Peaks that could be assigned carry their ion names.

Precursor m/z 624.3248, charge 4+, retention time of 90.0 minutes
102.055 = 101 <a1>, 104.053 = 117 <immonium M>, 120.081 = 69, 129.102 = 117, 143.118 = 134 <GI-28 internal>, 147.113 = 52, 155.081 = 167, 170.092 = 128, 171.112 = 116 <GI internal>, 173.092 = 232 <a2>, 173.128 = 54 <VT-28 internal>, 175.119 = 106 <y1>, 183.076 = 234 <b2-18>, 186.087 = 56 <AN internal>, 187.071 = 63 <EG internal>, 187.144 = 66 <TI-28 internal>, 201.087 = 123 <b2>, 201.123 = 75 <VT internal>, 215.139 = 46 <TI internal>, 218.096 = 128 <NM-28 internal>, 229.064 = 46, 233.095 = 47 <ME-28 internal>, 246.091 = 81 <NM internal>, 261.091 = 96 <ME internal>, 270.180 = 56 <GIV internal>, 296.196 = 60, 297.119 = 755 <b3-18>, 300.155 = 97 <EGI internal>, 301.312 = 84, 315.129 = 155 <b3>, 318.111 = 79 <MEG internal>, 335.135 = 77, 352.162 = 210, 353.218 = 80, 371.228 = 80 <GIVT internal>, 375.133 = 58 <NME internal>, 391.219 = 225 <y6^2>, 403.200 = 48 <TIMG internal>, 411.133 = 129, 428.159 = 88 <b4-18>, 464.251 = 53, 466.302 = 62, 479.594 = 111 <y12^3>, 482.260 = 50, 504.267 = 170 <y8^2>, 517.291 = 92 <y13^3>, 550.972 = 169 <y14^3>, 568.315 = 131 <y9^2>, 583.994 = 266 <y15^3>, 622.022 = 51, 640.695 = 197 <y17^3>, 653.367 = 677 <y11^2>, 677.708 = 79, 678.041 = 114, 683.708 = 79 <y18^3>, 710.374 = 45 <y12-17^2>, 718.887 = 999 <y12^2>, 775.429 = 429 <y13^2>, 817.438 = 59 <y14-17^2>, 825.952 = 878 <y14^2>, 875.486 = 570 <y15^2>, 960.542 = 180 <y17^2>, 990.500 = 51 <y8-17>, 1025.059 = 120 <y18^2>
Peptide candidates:
- EANMEGIVTIMGLKPETRYSVR	very strong, 99%
Molecular formula: C107H180N30O34S2 | Theoretical neutral mass: 2493.2720 Da | Mass error: -0.7 ppm | Intensity explained: 84% | From protein: Neural cell adhesion molecule 1 (Ncam1, P13595) | Protein positions: 555-576

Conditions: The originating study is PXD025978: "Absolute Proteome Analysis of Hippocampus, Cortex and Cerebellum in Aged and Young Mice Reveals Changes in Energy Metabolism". Source organism: Mus musculus. The sample: strain: C57BL/10J; extract: SDS lysate, MED FASP LysC and trypsin digest. The proteins had been digested by trypsin. Fragmentation: HCD; instrument: Q Exactive HF.